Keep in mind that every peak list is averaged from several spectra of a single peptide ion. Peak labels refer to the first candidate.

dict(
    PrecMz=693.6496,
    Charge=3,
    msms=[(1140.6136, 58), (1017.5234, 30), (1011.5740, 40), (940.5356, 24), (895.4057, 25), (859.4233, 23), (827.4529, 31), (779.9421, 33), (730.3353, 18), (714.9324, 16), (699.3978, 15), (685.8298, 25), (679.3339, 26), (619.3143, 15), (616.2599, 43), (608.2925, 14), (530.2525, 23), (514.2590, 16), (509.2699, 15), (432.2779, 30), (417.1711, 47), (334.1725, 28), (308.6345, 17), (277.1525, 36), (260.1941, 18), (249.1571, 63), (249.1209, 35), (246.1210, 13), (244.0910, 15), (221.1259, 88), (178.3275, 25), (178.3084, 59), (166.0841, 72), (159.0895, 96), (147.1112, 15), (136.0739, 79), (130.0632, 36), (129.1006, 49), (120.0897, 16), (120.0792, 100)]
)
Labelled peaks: 166.0841 y1+ +F; 608.2925 y5+; 679.3339 y6+ +A; 895.4057 y8+ +SE; 277.1525 b2+ +YL; 334.1725 b3+ +G; 249.1571 a2+; 120.0792 imm(F); 136.0739 imm(Y); 159.0895 imm(W)
Putative peptide: YLGIGDYESWSEADKQAF, 90%
Modified residues: none
Cleavages seen: 6 of 17
Taxon: Escherichia coli

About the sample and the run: Sample origin: Escherichia coli. Fragmentation used: HCD.